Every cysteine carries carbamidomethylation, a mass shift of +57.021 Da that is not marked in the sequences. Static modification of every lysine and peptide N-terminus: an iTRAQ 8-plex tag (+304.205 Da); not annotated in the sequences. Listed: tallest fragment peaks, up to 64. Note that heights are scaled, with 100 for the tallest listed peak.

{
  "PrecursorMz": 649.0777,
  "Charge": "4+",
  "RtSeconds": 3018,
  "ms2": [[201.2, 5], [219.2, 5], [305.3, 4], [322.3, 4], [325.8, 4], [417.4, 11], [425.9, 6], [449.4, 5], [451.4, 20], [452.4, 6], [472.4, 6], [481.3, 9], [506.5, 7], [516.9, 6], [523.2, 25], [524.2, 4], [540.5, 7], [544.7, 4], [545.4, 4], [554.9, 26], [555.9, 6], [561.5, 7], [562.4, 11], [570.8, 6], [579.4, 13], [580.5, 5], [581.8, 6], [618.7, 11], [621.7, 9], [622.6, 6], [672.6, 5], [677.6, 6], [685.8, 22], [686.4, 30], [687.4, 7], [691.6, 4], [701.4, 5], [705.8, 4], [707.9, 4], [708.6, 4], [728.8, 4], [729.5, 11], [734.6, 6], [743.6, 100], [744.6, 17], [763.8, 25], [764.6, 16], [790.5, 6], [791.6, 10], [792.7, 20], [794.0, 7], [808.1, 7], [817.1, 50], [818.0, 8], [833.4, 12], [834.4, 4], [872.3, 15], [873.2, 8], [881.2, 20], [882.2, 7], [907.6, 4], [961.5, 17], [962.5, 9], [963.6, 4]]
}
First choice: W[Dioxidation]YM[Oxidation]QFDDDEKQK
Probability: 0.90
Alternative assignments: none found
Protein: AP-2 complex subunit sigma (Ap2s1, P62744)
Protein positions: 19-30
Stretches of unproven order: Y2-M3, D7-K10
Peak annotations: 743.6 = y7 2+ | 817.1 = y8 2+ | 554.9 = b5 2+ | 523.2 = b1 | 685.8 = y6 2+ | 881.2 = y9 2+ | 451.4 = y1 | 961.5 = b4 | 579.4 = y2 | 833.4 = b3 | 417.4 = b3 2+ | 562.4 = y2-NH3 | 481.3 = b4 2+ | 962.5 = b4 isotope | 452.4 = y1 isotope | 580.5 = y2 isotope | 834.4 = b3 isotope | 524.2 = b1 isotope

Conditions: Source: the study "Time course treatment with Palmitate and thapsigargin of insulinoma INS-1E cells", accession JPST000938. Sample source (organism): Rattus rattus. Experimental condition: material: INS-1E insulinoma cells; strain: INS-1E. The sample was digested using trypsin. MS instrument: LTQ Orbitrap Velos | fragmentation: CID. Low-resolution MS/MS; allow 0.5 m/z on fragment masses.